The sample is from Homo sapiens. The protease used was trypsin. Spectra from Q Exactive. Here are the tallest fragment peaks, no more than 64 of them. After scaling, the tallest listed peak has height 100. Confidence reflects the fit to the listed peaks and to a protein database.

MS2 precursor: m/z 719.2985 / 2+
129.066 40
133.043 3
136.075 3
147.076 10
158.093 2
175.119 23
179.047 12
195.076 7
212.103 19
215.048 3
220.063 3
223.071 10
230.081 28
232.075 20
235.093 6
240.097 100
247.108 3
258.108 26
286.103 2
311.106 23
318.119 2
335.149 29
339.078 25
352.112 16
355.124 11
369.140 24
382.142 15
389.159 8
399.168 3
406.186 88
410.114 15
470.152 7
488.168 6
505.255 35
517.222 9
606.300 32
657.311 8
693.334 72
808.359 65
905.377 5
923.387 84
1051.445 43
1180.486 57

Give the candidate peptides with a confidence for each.
EQEQDDSTVAC[Carbamidomethyl]R (confidence 99%)

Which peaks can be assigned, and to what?
133.043 = C(cam) immonium; 158.093 = y1-NH3; 175.119 = y1; 232.075 = int. AC[Carbamidomethyl]; 240.097 = b2-H2O; 258.108 = b2; 318.119 = y2-NH3; 335.149 = y2; 369.140 = b3-H2O; 389.159 = y3-NH3; 406.186 = y3; 505.255 = y4; 517.222 = y9-H2O²⁺; 606.300 = y5; 693.334 = y6; 808.359 = y7; 905.377 = y8-H2O; 923.387 = y8; 1051.445 = y9; 1180.486 = y10

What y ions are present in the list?
y1, y2, y3, y4, y5, y6, y7, y8, y9 and y10.

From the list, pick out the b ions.
b2.

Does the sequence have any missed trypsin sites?
Count: 0.